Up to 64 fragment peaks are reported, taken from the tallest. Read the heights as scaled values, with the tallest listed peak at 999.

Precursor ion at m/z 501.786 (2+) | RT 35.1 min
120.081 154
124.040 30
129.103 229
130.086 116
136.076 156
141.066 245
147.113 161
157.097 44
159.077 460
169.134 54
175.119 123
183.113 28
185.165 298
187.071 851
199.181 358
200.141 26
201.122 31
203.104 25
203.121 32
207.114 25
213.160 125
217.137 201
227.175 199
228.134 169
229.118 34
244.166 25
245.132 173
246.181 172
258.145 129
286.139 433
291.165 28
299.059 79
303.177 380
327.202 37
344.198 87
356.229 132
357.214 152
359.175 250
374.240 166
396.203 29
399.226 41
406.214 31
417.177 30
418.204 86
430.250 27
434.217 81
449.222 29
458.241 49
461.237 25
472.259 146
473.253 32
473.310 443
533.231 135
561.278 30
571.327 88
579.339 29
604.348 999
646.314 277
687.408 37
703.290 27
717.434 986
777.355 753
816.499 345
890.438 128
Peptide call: GEVLMVQVK (99%)
Modifications: none
Explained intensity: 66%
Backbone bonds with an ion: 7 of 8
Species: Homo sapiens
Residues the ladder does not order: G1-E2
Peak annotations: 147.113 [y1], 246.181 [y2], 374.240 [y3], 473.310 [y4], 604.348 [y5], 717.434 [y6], 816.499 [y7], 187.071 [b2], 286.139 [b3], 399.226 [b4], 129.103 [y1-H2O], 130.086 [y1-NH3], 356.229 [y3-H2O], 357.214 [y3-NH3], 159.077 [a2], 258.145 [a3], 185.165 [internal VL-CO], 200.141 [internal VQ-CO], 201.122 [internal EV-CO], 213.160 [internal VL], 217.137 [internal LM-CO], 228.134 [internal VQ], 229.118 [internal EV], 245.132 [internal LM], 327.202 [internal VQV], 344.198 [internal VLM], 359.175 [internal MVQ], 458.241 [internal MVQV], 472.259 [internal LMVQ]

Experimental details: Source species: Homo sapiens. Fragmentation = HCD.